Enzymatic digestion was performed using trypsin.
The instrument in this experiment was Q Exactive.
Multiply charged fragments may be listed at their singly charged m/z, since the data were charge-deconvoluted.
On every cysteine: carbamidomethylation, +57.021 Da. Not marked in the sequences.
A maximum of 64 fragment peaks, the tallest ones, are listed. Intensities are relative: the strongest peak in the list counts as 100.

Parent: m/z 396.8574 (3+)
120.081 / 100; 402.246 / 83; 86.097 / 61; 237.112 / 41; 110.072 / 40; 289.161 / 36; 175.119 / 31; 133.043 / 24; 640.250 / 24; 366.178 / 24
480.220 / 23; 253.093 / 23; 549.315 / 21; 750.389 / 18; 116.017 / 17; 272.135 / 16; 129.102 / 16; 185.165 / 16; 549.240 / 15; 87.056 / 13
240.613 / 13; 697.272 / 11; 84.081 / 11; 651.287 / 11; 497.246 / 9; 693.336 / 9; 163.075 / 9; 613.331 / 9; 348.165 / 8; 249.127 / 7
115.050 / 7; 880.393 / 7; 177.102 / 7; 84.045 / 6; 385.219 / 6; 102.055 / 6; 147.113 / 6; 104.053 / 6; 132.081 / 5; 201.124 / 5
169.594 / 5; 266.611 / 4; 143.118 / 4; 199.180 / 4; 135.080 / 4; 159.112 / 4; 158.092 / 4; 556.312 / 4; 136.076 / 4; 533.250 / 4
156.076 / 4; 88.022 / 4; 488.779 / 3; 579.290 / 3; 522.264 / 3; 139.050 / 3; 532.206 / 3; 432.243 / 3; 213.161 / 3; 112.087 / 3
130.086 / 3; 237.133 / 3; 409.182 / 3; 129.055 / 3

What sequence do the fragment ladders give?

In neutral form, the 3+ precursor at m/z 396.8574 has a mass of 1187.550 Da.

y series from the C-terminal end, starting value H2O + H+ (19.018):
y1 175.119: +156.101 = R
y2 289.161: +114.042 = N
y3 402.246: +113.085 = L/I
y4 549.315: +147.069 = F
Step from the final y ion to the whole peptide (MH+): 639.24 = a gap, not read here

b ladder from the N-terminus, baseline proton = 1.007:
b2 253.093: +252.086 = a gap consistent with D + H
b3 366.178: +113.085 = L/I
b4 480.220: +114.042 = N
b5 640.250: +160.030 = C(+57.02)

These singly charged ions give only part of the sequence: [252.086 Da]LNCFLNR. Mass does not tell L from I, so L stands for either.

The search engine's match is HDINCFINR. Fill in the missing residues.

252.086 = HD (calculated 252.086)
Its calculated mass is 1187.551 Da, and the precursor gives 1187.550.

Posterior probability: 0.99
Peaks accounted for: 175.119 y1 | 289.161 y2 | 402.246 y3 | 549.315 y4 | 253.093 b2 | 366.178 b3 | 480.220 b4 | 240.613 b4++ | 640.250 b5 | 158.092 y1-NH3 | 272.135 y2-NH3 | 385.219 y3-NH3 | 348.165 b3-H2O | 86.097 imm L/I | 87.056 imm N | 110.072 imm H | 112.087 imm R-NH3 | 120.081 imm F | 133.043 imm C(cam)